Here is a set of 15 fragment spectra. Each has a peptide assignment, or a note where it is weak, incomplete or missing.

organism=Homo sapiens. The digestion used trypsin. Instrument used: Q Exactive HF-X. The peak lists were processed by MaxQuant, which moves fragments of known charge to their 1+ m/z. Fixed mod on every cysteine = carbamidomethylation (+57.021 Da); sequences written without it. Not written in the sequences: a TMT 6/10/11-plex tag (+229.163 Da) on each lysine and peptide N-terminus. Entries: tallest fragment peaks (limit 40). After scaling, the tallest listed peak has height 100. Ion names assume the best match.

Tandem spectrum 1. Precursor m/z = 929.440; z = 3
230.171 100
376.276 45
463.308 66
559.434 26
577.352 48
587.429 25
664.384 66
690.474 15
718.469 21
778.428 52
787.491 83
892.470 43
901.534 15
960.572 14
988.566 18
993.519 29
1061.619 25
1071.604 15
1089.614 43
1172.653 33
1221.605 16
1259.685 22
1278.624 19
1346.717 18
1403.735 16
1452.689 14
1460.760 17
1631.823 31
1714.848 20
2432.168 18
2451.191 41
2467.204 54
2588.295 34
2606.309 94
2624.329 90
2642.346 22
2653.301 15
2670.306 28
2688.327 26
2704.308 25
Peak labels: tag ion (230.171); y(1) (376.276); y(2) (463.308); a(1) (559.434); y(3) (577.352); b(1) (587.429); y(4) (664.384); a(2) (690.474); b(2) (718.469); y(5) (778.428); b(3)-H3PO4 (787.491); y(6) (892.470); b(5)-H3PO4 (901.534); b(6)-H3PO4 (988.566); y(7) (993.519); b(7)-H3PO4 (1089.614); y(10) (1221.605); y(11) (1278.624); y(13) (1452.689)
Top candidate: KMS[+79.9663]GGSTM[+15.9949]SSGGGNTNNSNSK (favoured, 70%) / KMSGGS[+79.9663]TM[+15.9949]SSGGGNTNNSNSK (outside chance, 20%)
Positional isomers that this scan does not fully resolve.

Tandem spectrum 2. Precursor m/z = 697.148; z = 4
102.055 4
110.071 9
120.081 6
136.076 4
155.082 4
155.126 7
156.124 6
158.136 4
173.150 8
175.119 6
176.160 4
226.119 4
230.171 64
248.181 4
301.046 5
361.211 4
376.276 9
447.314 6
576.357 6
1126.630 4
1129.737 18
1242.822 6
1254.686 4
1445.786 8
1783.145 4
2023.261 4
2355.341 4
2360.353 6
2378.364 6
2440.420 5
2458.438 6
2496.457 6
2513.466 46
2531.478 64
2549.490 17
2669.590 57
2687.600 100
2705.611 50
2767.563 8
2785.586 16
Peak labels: immonium E (102.055); tag ion (230.171); y(1) (376.276); y(2) (447.314); y(3) (576.357); y(6) (1129.737); y(7) (1242.822); b(10)-H3PO4 (1445.786); y(11)-H3PO4 (1783.145); precursor (2785.586)
Top candidate: M[+15.9949]QASIEKGGS[+79.9663]LPKVEAK (favoured, 65%) / M[+15.9949]QAS[+79.9663]IEKGGSLPKVEAK (outside chance, 25%)
Positional isomers that this scan does not fully resolve.

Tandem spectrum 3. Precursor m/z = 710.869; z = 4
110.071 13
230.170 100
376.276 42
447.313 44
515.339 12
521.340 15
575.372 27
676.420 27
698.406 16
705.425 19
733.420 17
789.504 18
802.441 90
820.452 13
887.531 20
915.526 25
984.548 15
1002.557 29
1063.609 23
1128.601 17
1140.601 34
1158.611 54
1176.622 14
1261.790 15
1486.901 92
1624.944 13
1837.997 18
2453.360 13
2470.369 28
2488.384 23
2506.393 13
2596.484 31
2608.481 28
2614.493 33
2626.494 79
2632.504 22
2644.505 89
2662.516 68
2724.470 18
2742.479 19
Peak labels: tag ion (230.170); y(1) (376.276); y(2) (447.313); a(2) (521.340); y(3) (575.372); y(4) (676.420); internal PQKD (698.406); a(4) (705.425); b(4) (733.420); y(5) (789.504); b(5)-H2O (802.441); b(5) (820.452); b(6)-H2O (915.526); b(7)-H3PO4 (1002.557); y(7) (1261.790); y(9) (1486.901)
Top candidate: RYPSSIS[+79.9663]SS[+79.9663]PQKDLTQAK (uncertain, 45%) / RYPSSISS[+79.9663]S[+79.9663]PQKDLTQAK (uncertain, 40%) / RYPSSIS[+79.9663]S[+79.9663]SPQKDLTQAK (outside chance, 5%)
Positional isomers that this scan does not fully resolve.

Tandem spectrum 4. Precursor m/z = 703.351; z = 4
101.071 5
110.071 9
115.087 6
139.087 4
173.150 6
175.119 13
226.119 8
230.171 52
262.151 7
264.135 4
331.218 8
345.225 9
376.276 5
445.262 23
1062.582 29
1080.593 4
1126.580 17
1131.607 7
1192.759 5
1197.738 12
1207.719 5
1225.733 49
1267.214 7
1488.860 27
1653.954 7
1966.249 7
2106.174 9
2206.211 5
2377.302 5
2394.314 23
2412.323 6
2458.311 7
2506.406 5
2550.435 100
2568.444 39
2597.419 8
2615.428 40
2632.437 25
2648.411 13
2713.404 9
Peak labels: immonium Q (101.071); y(1) (175.119); tag ion (230.171); b(1) (331.218); y(3) (345.225); b(2) (445.262); y(11)-H3PO4 (1126.580); a(7) (1197.738); b(7)-H2O (1207.719); b(7) (1225.733); b(10)-H3PO4 (1488.860)
Top candidate: TNPPTQKPPS[+79.9663]PPM[+15.9949]S[+79.9663]GRGTLGR (uncertain, 55%) / TNPPTQKPPS[+79.9663]PPM[+15.9949]SGRGT[+79.9663]LGR (outside chance, 35%)
Positional isomers that this scan does not fully resolve.

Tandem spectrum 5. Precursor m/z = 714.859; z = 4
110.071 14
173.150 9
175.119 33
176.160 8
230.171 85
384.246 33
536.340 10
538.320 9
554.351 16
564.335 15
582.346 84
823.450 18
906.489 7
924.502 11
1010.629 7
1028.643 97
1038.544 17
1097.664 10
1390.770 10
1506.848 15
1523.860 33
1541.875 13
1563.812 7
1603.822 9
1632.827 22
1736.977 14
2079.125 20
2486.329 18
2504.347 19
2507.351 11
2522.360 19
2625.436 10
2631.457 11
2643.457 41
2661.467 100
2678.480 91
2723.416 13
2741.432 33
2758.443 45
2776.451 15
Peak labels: y(1) (175.119); tag ion (230.171); b(2) (384.246); a(4) (554.351); b(4)-H2O (564.335); b(4) (582.346); b(7) (823.450); b(8)-H2O (906.489); b(8) (924.502); y(8)-H2O (1010.629); y(8) (1028.643); b(9) (1038.544); y(9)-H3PO4 (1097.664); b(15)-H3PO4 (1563.812)
Top candidate: PGPTPSGTNVGS[+79.9663]SGRS[+79.9663]PSKAVAAR (uncertain, 45%) / PGPTPSGTNVGSS[+79.9663]GRS[+79.9663]PSKAVAAR (uncertain, 45%)
Positional isomers that this scan does not fully resolve.

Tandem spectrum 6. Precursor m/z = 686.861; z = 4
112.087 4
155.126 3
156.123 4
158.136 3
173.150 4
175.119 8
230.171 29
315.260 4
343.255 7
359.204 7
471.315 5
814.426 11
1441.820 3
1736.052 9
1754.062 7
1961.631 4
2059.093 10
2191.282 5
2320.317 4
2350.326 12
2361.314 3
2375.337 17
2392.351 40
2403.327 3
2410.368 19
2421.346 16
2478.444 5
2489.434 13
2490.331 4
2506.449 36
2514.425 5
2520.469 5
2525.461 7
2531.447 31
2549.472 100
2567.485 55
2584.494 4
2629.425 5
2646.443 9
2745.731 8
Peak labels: immonium R-NH3 (112.087); y(1) (175.119); tag ion (230.171); a(1) (315.260); b(1) (343.255); y(3) (359.204); b(2) (471.315); b(5) (814.426); b(9) (1441.820)
Top candidate: IQNNDNVGKPKS[+79.9663]RS[+79.9663]PSR (probable, 85%)
PTMs: phosphorylation on S12 and phosphorylation on S14 | Chemical formula: C101[13C]12H195N32[15N]3O39P2 | Monoisotopic mass: 2743.4140 Da | Stretches of unproven order: N3-D5, N6-K9, P10-S14, P15-S16

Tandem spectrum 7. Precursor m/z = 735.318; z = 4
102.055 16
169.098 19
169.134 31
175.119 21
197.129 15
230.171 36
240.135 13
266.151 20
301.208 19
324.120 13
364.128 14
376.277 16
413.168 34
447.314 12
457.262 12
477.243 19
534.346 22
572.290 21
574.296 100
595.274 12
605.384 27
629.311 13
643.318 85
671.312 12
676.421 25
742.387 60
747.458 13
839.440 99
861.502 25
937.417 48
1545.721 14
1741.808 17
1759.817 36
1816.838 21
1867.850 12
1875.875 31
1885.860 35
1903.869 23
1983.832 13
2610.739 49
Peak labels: immonium E (102.055); internal PA (169.098); internal PV-CO (169.134); y(1) (175.119); internal PV (197.129); tag ion (230.171); b(1) (301.208); internal PVS[+79.9663] (364.128); b(3)-H3PO4 (457.262); y(4) (477.243); b(4)-H3PO4 (572.290); y(5) (574.296); b(5)-H3PO4 (629.311); y(6)-H3PO4 (643.318); y(7)-H3PO4 (742.387); y(8)-H3PO4 (839.440); y(8) (937.417); b(14)-H3PO4 (1545.721); b(16)-H3PO4 (1759.817); b(17)-H3PO4 (1816.838); b(18)-H3PO4 (1903.869); b(18)-H2O (1983.832)
Top candidate: ASS[+79.9663]DGEGTMSRPASVDGSPVS[+79.9663]PSTNR (uncertain, 60%) / AS[+79.9663]SDGEGTMSRPASVDGSPVS[+79.9663]PSTNR (outside chance, 35%)
Positional isomers that this scan does not fully resolve.

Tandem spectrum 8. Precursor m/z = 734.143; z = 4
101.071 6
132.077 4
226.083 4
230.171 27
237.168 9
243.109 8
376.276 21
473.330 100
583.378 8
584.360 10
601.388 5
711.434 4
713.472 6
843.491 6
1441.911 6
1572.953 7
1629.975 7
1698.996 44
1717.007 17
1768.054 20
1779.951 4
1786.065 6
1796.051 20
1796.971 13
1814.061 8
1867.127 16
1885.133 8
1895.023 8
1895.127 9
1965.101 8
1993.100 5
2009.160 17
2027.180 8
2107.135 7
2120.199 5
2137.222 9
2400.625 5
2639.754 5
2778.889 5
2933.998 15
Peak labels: immonium Q (101.071); tag ion (230.171); y(2)^2 (237.168); internal NQ (243.109); y(1) (376.276); y(2) (473.330); y(3)-H2O (583.378); y(3)-NH3 (584.360); y(3) (601.388); y(4)-H2O (711.434); b(3)-H3PO4 (713.472); y(5) (843.491); b(8)-H3PO4 (1441.911); b(9)-H3PO4 (1572.953); b(10)-H3PO4 (1629.975); b(11)-H3PO4 (1796.971); b(13)-H3PO4 (1993.100); b(14)-H3PO4 (2107.135)
Top candidate: KGS[+79.9663]LKNGSMGS[+79.9663]PVNQQPK (uncertain, 55%) / KGSLKNGS[+79.9663]MGS[+79.9663]PVNQQPK (uncertain, 40%)
Positional isomers that this scan does not fully resolve.

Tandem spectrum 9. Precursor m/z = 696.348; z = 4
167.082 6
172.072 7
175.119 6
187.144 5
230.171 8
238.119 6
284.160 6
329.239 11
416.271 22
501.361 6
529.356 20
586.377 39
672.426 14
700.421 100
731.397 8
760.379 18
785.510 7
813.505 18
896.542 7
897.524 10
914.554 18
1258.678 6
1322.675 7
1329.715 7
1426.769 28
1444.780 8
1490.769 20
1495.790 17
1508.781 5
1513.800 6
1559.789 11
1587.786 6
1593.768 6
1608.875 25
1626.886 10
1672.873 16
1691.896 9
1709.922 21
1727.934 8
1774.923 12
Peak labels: internal GN (172.072); y(1) (175.119); tag ion (230.171); b(1) (329.239); b(2) (416.271); a(3) (501.361); b(3) (529.356); b(4) (586.377); a(5) (672.426); b(5) (700.421); y(6) (760.379); a(6) (785.510); b(6) (813.505); b(7)-H2O (896.542); b(7)-NH3 (897.524); b(7) (914.554); y(11)-H3PO4 (1322.675); y(13)-H3PO4 (1490.769)
Top candidate: VSIGNITLS[+79.9663]PAISRHS[+79.9663]PVQM[+15.9949]NR (probable, 85%) / VSIGNITLS[+79.9663]PAIS[+79.9663]RHSPVQM[+15.9949]NR (outside chance, 15%)
Positional isomers that this scan does not fully resolve.
PTMs: phosphorylation on S9, phosphorylation on S16 and oxidation on M20 | Chemical formula: C109[13C]4H195N34[15N]O40P2S | Monoisotopic mass: 2781.3601 Da | Stretches of unproven order: L8-S16, P17-N21

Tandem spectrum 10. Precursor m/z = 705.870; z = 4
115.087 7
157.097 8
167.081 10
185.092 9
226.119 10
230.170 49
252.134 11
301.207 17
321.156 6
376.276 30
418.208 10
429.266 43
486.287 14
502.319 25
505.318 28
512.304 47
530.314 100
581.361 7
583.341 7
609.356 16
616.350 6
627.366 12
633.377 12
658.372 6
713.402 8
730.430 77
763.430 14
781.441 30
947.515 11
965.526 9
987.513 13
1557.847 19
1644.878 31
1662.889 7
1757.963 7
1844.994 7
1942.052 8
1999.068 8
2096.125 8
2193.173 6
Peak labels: internal PS-CO (157.097); internal PS-H2O (167.081); internal PS (185.092); internal PQ (226.119); tag ion (230.170); internal PPG (252.134); b(1) (301.207); y(1) (376.276); b(2) (429.266); a(3) (502.319); y(2) (505.318); b(3)-H2O (512.304); b(3) (530.314); b(4)-H2O (609.356); y(3)-NH3 (616.350); b(4) (627.366); y(3) (633.377); y(4)-NH3 (713.402); y(4) (730.430); b(6)-H2O (763.430); b(6) (781.441); b(8)-H2O (947.515); b(8) (965.526); y(6) (987.513); y(10)-H3PO4 (1557.847); y(11)-H3PO4 (1644.878); y(12)-H3PO4 (1757.963); y(13)-H3PO4 (1844.994); y(14)-H3PO4 (1942.052); y(15)-H3PO4 (1999.068); y(16)-H3PO4 (2096.125); y(17)-H3PO4 (2193.173)
Top candidate: AQTPPGPSLSGSKS[+79.9663]PCPQEK (favoured, 75%) / AQTPPGPSLSGS[+79.9663]KSPCPQEK (outside chance, 20%) / AQTPPGPSLS[+79.9663]GSKSPCPQEK (outside chance, 5%)
Positional isomers that this scan does not fully resolve.

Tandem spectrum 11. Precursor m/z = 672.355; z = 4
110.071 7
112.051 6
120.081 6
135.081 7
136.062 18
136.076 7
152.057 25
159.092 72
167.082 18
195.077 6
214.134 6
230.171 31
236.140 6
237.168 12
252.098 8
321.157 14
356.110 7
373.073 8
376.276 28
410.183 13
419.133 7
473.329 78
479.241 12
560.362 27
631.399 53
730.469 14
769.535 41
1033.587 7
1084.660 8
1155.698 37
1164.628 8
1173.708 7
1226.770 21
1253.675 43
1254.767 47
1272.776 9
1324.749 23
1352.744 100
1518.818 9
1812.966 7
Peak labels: immonium W (159.092); tag ion (230.171); y(2)^2 (237.168); y(1) (376.276); internal PS[+79.9663]PG (419.133); y(2) (473.329); y(3) (560.362); y(4) (631.399); y(5) (730.469); b(3)-H3PO4 (769.535); b(5)-H2O (1033.587); b(6)-H3PO4 (1084.660); b(7)-H3PO4 (1155.698); b(6)-H2O (1164.628); b(7) (1253.675); b(8)-H3PO4 (1254.767); a(8) (1324.749); b(8) (1352.744); b(10)-H3PO4 (1518.818)
Top candidate: LKS[+79.9663]PSMAVPS[+79.9663]PGWVASPK (secure, 98%)
PTMs: phosphorylation on S3 and phosphorylation on S10 | Chemical formula: C108[13C]12H197N24[15N]3O35P2S | Monoisotopic mass: 2685.3975 Da | Stretches of unproven order: L1-A7, P9-W13

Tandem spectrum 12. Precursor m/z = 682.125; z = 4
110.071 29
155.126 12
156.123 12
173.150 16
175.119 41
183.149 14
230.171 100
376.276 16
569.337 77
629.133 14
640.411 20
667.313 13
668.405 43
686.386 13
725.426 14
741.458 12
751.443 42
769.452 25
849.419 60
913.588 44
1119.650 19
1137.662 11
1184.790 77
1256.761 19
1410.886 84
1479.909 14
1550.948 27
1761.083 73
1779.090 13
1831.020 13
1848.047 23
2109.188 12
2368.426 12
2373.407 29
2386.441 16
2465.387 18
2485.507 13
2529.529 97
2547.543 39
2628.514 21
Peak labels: y(1) (175.119); tag ion (230.171); b(3)-H3PO4 (569.337); b(3) (667.313); b(4)-H3PO4 (668.405); b(5)-H3PO4 (769.452); b(5)-H2O (849.419); y(6) (1184.790); y(8) (1410.886); y(9)-H3PO4 (1479.909); y(10)-H3PO4 (1550.948); y(12)-H3PO4 (1761.083)
Top candidate: RNS[+79.9663]VTPLAS[+79.9663]PEPTKKPR (probable, 95%)
PTMs: phosphorylation on S3 and phosphorylation on S9 | Chemical formula: C105[13C]12H202N29[15N]3O37P2 | Monoisotopic mass: 2724.4698 Da | Stretches of unproven order: R1-S3, V4-S9, P10-E11, P12-P16

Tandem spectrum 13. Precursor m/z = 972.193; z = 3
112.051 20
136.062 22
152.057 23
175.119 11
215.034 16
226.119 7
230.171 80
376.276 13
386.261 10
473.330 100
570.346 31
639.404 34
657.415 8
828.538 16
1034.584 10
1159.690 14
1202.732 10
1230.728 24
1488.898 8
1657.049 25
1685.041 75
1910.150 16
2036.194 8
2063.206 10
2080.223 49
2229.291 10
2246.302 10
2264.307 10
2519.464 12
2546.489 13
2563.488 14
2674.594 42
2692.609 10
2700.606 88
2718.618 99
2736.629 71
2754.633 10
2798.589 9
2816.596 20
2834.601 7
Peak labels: tag ion (230.171); y(1) (376.276); y(2) (473.330); y(4)-H3PO4 (639.404); b(4) (828.538); b(7) (1159.690); a(8) (1202.732); b(8) (1230.728); a(10) (1657.049); b(10) (1685.041); b(12) (1910.150); b(14)-H3PO4 (2080.223)
Top candidate: SGPKPFSAPKPQTS[+79.9663]PS[+79.9663]PK (uncertain, 55%) / SGPKPFSAPKPQT[+79.9663]S[+79.9663]PSPK (outside chance, 25%) / SGPKPFSAPKPQT[+79.9663]SPS[+79.9663]PK (outside chance, 10%)
Positional isomers that this scan does not fully resolve.

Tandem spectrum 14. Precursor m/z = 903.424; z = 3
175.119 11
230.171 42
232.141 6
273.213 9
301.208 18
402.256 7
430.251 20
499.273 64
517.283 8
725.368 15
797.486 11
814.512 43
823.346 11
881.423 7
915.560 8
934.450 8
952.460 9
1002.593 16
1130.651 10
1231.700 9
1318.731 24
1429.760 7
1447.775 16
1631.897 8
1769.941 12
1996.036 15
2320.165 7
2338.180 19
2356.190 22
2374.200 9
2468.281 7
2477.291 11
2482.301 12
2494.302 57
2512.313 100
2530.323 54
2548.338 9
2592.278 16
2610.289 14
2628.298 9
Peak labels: y(1) (175.119); tag ion (230.171); y(2) (232.141); a(1) (273.213); b(1) (301.208); a(2) (402.256); b(2) (430.251); b(3)-H3PO4 (499.273); b(5)-H3PO4 (725.368); y(5)-NH3 (797.486); y(5) (814.512); b(5) (823.346); y(6) (915.560); y(7) (1002.593); y(8) (1130.651); y(9) (1231.700); y(10) (1318.731); y(11)-H2O (1429.760); y(11) (1447.775); y(13) (1631.897)
Top candidate: AES[+79.9663]PESS[+79.9663]AIESTQSTPQKGR (favoured, 70%) / AES[+79.9663]PES[+79.9663]SAIESTQSTPQKGR (outside chance, 25%)
Positional isomers that this scan does not fully resolve.

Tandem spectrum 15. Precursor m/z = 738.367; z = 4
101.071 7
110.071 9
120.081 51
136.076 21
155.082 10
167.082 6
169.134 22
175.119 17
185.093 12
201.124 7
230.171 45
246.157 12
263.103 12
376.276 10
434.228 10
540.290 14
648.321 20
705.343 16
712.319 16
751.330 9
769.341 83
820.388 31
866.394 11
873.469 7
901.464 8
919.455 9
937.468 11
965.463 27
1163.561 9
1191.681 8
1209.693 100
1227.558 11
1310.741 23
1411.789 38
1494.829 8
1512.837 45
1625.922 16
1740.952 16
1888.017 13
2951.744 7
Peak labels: immonium F (120.081); immonium Y (136.076); internal GP (155.082); y(1) (175.119); tag ion (230.171); y(2) (246.157); internal FD (263.103); b(2) (434.228); y(6)-H3PO4 (540.290); b(4)-CH4SO (648.321); b(5)-CH4SO (705.343); b(4) (712.319); b(5)-H2O (751.330); b(5) (769.341); b(6) (866.394); b(7)-CH4SO (901.464); a(7) (937.468); b(7) (965.463); b(9)-CH4SO (1163.561); y(11)-H3PO4 (1209.693); b(9) (1227.558); y(12)-H3PO4 (1310.741); y(13)-H3PO4 (1411.789); y(14)-H3PO4 (1512.837); y(15)-H3PO4 (1625.922); y(16)-H3PO4 (1740.952); y(17)-H3PO4 (1888.017)
Top candidate: GM[+15.9949]YDGPVFDLTTTPKGGTPAGS[+79.9663]AR (probable, 90%) / GM[+15.9949]YDGPVFDLTTTPKGGT[+79.9663]PAGSAR (outside chance, 5%)
Positional isomers that this scan does not fully resolve.
PTMs: oxidation on M2 and phosphorylation on S22 | Chemical formula: C120[13C]8H203N30[15N]2O43PS | Monoisotopic mass: 2949.4349 Da | Stretches of unproven order: G1-M2, Y3-D4, F8-D9, L10-S22